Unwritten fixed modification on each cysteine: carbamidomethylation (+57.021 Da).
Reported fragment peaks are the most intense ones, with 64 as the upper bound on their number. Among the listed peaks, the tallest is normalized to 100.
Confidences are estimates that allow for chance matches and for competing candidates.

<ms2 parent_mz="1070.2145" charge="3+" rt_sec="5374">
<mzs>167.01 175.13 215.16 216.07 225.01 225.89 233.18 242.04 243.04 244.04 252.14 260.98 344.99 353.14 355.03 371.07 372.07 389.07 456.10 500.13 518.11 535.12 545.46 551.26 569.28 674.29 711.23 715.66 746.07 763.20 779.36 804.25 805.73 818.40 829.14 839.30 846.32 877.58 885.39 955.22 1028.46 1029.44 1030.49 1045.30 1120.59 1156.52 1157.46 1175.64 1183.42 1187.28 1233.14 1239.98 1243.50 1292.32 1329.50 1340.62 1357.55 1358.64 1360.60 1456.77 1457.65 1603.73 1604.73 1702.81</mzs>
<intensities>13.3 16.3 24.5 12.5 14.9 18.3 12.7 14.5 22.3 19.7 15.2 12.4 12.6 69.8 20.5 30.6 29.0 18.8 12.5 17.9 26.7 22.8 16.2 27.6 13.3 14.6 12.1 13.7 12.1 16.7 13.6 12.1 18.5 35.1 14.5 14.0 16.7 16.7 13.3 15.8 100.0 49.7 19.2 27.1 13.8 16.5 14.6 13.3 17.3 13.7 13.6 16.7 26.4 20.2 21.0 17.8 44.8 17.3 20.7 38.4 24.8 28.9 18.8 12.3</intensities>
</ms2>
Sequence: ELQFLVLENEYQVFVNSKPICQFAHR
Est. probability: 0.99
PTMs: only the fixed ones | Formula: C147H222N38O41S | Theoretical neutral mass: 3207.6175 Da | Precursor mass error: +1.3 ppm | Matched intensity: 52% | Bond coverage: 14 of 25
Explained peaks:
| m/z | ion |
|---|---|
| 175.13 | y1 |
| 818.40 | y6 |
| 1028.46 | y8 |
| 1156.52 | y9 |
| 1243.50 | y10 |
| 1357.55 | y11 |
| 1456.77 | y12 |
| 1603.73 | y13 |
| 1702.81 | y14 |
| 1183.42 | y19²⁺ |
| 1239.98 | y20²⁺ |
| 243.04 | b2 |
| 371.07 | b3 |
| 518.11 | b4 |
| 225.01 | b2-H2O |
| 353.14 | b3-H2O |
| 500.13 | b4-H2O |
| 1360.60 | b11-H2O |
| 1187.28 | b20-H2O²⁺ |
| 1340.62 | b22²⁺ or y11-NH3 |
| 1029.44 | y8 iso1 |
| 1157.46 | y9 iso1 |
| 1358.64 | y11 iso1 |
| 1457.65 | y12 iso1 |
| 1604.73 | y13 iso1 |

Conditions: The digestion used trypsin. The data were collected using HCD fragmentation. Fragments were measured at unit resolution, so match them within 0.5 m/z.